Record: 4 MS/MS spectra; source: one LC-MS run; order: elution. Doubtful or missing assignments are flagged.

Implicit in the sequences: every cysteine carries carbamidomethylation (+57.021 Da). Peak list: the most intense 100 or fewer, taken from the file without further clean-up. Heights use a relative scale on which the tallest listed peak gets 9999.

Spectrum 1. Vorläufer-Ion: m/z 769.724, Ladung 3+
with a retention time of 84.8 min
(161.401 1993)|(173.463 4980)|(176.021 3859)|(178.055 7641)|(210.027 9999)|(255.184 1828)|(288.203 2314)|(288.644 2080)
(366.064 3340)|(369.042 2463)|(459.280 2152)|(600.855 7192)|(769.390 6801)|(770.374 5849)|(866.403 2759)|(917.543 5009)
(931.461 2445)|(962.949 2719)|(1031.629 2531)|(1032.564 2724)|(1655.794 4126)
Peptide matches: unknown

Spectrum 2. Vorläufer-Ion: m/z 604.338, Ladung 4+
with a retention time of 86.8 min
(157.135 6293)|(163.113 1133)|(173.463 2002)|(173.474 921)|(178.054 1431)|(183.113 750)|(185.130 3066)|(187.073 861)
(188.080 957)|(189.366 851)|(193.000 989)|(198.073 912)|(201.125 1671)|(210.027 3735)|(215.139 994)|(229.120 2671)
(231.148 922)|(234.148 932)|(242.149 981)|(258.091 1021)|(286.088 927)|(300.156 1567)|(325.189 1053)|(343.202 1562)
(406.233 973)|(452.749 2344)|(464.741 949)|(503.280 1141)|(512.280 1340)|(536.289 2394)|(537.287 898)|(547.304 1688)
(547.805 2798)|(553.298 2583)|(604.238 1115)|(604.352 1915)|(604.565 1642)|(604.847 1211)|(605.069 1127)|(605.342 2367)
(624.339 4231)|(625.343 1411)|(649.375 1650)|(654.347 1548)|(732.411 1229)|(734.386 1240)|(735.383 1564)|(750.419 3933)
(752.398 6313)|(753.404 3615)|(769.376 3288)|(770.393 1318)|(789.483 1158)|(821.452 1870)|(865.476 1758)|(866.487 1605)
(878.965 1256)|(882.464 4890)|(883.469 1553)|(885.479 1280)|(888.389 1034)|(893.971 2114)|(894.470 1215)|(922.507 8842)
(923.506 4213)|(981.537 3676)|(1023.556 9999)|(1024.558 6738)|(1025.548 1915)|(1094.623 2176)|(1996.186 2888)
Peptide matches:
  LRVHGACLPTKSVLFLFYHR (confidence 0.30)
  anything else (confidence 0.70)
Ion assignments: 735.38 y5, 882.46 y6 +F, 1094.62 y8 +VL, 547.81 y8^2, 503.28 y12^3, 1023.56 y17^2, 185.13 b3^2 +LRV, 553.30 b10^2, 883.47 y6+i

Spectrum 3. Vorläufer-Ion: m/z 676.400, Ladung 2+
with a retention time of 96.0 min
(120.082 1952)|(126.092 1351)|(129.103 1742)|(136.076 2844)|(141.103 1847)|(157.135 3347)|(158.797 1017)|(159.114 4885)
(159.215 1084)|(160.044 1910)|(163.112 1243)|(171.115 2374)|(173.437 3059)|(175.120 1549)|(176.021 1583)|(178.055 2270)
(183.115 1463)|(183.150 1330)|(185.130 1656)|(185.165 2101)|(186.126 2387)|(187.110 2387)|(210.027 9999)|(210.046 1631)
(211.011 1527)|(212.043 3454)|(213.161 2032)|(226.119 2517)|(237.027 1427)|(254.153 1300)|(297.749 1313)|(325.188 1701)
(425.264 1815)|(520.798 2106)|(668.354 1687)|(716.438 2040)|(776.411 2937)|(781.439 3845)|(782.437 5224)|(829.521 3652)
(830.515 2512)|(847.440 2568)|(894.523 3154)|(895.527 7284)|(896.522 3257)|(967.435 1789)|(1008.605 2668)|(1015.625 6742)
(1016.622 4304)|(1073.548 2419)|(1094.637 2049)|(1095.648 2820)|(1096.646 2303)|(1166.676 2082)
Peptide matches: no confident match

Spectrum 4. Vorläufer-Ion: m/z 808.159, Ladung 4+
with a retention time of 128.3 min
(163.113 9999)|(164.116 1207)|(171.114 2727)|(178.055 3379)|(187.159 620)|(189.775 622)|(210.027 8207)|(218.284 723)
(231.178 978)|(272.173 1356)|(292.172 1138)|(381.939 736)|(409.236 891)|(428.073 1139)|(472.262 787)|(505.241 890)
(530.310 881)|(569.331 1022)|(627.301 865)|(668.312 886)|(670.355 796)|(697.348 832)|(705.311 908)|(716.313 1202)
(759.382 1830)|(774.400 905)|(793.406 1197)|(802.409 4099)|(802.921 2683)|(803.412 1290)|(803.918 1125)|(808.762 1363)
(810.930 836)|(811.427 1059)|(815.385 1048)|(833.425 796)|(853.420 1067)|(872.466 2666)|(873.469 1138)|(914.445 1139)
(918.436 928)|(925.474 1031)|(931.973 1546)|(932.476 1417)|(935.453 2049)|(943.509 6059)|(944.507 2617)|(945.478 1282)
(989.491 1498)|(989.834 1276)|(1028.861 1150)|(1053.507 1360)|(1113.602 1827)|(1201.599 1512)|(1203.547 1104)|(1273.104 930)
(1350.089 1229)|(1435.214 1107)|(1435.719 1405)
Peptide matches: none found

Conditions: Species sampled: Homo sapiens. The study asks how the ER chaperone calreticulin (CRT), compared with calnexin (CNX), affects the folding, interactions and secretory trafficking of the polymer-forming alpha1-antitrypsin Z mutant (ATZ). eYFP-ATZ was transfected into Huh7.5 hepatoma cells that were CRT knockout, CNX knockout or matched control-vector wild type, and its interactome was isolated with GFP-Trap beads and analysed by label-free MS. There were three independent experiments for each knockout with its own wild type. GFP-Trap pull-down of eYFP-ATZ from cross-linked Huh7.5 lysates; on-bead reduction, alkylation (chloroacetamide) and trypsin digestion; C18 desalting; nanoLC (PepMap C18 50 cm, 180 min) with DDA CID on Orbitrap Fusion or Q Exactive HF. Conditions of this sample: strain: Huh7.5; material: hepatoma cells; treatment: transfected with eYFP-ATZ; extract: GFP-Trap pull-down of eYFP-ATZ. The proteins were cleaved with trypsin. Fragmentation = HCD.